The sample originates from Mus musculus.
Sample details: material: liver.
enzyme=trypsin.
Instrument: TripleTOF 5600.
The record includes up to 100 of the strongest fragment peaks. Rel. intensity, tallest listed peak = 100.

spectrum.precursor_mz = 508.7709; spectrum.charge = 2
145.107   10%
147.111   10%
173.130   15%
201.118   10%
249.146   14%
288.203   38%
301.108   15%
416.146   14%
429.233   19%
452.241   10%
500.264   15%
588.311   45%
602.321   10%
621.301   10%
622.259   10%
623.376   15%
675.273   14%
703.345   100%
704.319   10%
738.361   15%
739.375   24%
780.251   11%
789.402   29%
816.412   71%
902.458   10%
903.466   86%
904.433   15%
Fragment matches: 288.20 is y2, 588.31 is y5, 703.35 is y6, 816.41 is y7, 903.47 is y8, 429.23 is b4, 173.13 is a2, 500.26 is prec-NH3^2
What it could be:
1) ISIDGQDIR [99%]
Formula: C42H73N13O16
Theoretical neutral mass: 1015.5298 Da
Error: -2.5 ppm
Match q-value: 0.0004
Taxon: Mus musculus
Precursor neutral mass: 1015.527 Da